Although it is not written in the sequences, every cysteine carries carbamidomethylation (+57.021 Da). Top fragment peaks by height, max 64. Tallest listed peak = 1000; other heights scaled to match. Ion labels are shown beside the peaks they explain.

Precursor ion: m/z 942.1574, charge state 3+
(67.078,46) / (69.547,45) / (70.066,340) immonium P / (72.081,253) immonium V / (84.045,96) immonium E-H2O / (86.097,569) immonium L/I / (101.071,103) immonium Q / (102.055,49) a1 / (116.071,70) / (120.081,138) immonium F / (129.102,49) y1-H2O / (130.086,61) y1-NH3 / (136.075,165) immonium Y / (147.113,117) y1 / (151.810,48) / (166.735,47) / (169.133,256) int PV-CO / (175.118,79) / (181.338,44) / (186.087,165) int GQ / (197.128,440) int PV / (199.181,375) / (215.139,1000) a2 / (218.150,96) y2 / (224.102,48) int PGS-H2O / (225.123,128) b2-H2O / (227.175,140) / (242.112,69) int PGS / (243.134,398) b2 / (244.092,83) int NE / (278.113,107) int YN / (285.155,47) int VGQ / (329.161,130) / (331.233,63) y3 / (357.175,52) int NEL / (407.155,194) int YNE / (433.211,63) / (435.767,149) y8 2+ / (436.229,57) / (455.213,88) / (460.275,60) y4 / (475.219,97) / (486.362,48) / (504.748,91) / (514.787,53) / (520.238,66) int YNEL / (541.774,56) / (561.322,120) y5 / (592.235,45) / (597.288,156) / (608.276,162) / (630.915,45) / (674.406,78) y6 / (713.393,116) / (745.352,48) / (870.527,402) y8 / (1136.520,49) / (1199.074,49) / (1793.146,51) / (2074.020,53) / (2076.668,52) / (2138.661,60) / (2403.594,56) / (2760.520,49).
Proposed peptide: ELPGSTGHAPGFVGQYNELPVLTELAK [90%]
Modifications: none
Elemental formula: C128H198N32O40
Monoisotopic mass: 2823.4443 Da
Precursor error: +2.1 ppm
Bonds covered: 8 of 26
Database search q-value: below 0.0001
From protein: N,N-dimethylglycine oxidase (CNAG_01046, J9VNU4)
Taxon: Cryptococcus neoformans
Observed mass: 2823.450 Da
Order not shown by the fragments: E1-L2, P3-L19, P20-V21

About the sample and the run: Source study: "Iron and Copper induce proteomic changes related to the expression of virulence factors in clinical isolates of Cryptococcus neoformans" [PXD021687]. The sample originates from Cryptococcus neoformans VNI. Conditions of this sample: strain: clinical isolate 2807 (VNI); material: cytoplasmic protein extract of yeast cells; medium: minimal medium. Proteins were subjected to digestion with trypsin. Data were collected on Q Exactive HF.